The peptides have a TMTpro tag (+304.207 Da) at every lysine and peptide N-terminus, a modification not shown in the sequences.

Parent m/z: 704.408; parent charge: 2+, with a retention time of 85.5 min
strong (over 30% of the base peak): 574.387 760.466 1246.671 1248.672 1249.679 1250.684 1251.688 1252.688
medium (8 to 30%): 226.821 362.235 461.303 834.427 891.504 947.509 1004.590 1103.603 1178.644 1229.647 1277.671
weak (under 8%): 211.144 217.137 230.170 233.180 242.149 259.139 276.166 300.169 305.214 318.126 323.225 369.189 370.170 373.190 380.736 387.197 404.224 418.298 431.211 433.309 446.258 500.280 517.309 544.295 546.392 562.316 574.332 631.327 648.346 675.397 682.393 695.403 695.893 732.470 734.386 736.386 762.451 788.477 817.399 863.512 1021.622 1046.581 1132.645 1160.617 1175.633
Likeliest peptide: GVLWMLQTR, 0.99
Modifications: only the fixed ones | Elemental formula: C58[13C]7H107N15[15N]2O15S | Monoisotopic mass: 1406.8029 Da | Share of listed intensity explained: 27% | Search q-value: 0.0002 | Protein match: Pyruvate, phosphate dikinase (ppdK, Q6MNT6) | Location: 358-366 | Organism: Bdellovibrio bacteriovorus | Measured neutral mass: 1406.801 Da
Fragment assignments:
- 276.17: y2
- 404.22: y3
- 517.31: y4
- 648.35: y5
- 834.43: y6
- 947.51: y7
- 1046.58: y8
- 362.24: b1
- 461.30: b2
- 574.39: b3
- 760.47: b4
- 891.50: b5
- 1004.59: b6
- 1132.65: b7
- 259.14: y2-NH3
- 387.20: y3-NH3
- 500.28: y4-NH3
- 631.33: y5-NH3
- 817.40: y6-NH3
- 433.31: a2
- 546.39: a3
- 732.47: a4
- 863.51: a5
- 695.40: parent-H2O^2+
- 695.89: parent-NH3^2+
- 373.19: int(MLQ)
- 431.21: int(LWM)
- 544.30: int(LWML)
- 305.21: intact tag

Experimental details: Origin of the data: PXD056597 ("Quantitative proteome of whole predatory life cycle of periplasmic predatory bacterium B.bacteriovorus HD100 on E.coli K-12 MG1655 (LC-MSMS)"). Sample species: Bdellovibrio bacteriovorus HD100. Experimental condition: strain: HD100 and K-12 MG1655; material: cell pellet; genotype: wild type; medium: Ca/HEPES buffer. Digestion protease: trypsin. The instrument used was Orbitrap Fusion Lumos.